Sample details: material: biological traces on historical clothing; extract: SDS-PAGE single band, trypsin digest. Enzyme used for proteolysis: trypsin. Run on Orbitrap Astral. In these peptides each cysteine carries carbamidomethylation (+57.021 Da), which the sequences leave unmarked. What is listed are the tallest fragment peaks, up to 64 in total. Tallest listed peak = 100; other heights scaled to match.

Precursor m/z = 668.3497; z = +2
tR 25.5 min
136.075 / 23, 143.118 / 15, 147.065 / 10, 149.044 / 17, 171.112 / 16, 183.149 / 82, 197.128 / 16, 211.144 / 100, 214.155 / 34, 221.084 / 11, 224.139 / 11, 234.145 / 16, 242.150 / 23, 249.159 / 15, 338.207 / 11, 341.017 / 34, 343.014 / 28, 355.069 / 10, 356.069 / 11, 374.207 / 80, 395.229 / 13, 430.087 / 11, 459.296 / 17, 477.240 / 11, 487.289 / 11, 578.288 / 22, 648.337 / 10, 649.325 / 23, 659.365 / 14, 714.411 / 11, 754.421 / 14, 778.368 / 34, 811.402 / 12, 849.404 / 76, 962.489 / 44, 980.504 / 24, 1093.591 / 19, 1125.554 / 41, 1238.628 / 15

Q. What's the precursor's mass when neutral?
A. Evaluating 2 × (m/z − 1.00728) gives 1334.685 Da.

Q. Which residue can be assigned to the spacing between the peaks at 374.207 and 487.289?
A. The step is 113.082; leucine or isoleucine (L/I) has residue mass 113.084 and matches it.

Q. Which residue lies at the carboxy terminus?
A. R, that is, arginine.

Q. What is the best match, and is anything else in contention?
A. PLYIAEATSTGGR - 99%

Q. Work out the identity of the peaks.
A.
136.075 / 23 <imm(Y)>, 143.118 / 15 <n/a>, 147.065 / 10 <n/a>, 149.044 / 17 <n/a>, 171.112 / 16 <n/a>, 183.149 / 82 <a_2>, 197.128 / 16 <n/a>, 211.144 / 100 <b_2>, 214.155 / 34 <n/a>, 221.084 / 11 <n/a>, 224.139 / 11 <n/a>, 234.145 / 16 <n/a>, 242.150 / 23 <n/a>, 249.159 / 15 <n/a>, 338.207 / 11 <n/a>, 341.017 / 34 <n/a>, 343.014 / 28 <n/a>, 355.069 / 10 <n/a>, 356.069 / 11 <n/a>, 374.207 / 80 <b_3>, 395.229 / 13 <n/a>, 430.087 / 11 <n/a>, 459.296 / 17 <a_4>, 477.240 / 11 <y_5>, 487.289 / 11 <b_4>, 578.288 / 22 <y_6>, 648.337 / 10 <n/a>, 649.325 / 23 <y_7>, 659.365 / 14 <n/a>, 714.411 / 11 <n/a>, 754.421 / 14 <n/a>, 778.368 / 34 <y_8>, 811.402 / 12 <n/a>, 849.404 / 76 <y_9>, 962.489 / 44 <y_10>, 980.504 / 24 <n/a>, 1093.591 / 19 <n/a>, 1125.554 / 41 <y_11>, 1238.628 / 15 <y_12>